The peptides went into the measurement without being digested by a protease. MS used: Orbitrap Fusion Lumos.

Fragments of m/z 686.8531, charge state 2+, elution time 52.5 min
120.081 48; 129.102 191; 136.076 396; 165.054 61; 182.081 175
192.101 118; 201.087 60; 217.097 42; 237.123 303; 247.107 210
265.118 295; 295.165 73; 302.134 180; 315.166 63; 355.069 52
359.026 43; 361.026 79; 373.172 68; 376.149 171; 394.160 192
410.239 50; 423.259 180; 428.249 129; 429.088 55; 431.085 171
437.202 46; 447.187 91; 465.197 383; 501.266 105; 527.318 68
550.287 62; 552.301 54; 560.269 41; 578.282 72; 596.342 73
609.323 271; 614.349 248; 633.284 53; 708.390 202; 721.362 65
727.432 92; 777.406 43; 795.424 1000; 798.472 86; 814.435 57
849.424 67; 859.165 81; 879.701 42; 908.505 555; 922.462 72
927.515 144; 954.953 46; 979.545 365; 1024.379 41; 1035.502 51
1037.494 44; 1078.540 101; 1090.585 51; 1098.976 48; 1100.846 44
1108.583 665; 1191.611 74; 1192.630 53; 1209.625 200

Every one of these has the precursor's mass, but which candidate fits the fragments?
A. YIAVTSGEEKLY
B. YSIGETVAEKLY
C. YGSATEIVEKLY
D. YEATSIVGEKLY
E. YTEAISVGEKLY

E.

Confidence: very high, 99%
Assignments: 182.081 y1; 295.165 y2; 423.259 y3; 552.301 y4; 609.323 y5; 708.390 y6; 795.424 y7; 908.505 y8; 979.545 y9; 1108.583 y10; 1209.625 y11; 265.118 b2; 394.160 b3; 465.197 b4; 578.282 b5; 1078.540 b10; 777.406 y7-H2O; 1090.585 y10-H2O; 247.107 b2-H2O; 376.149 b3-H2O; 447.187 b4-H2O; 560.269 b5-H2O; 237.123 a2; 437.202 a4; 550.287 a5; 201.087 int EA; 302.134 int TEA; 315.166 int GEK; 373.172 int SVGE; 428.249 int GEKL; 136.076 immonium Y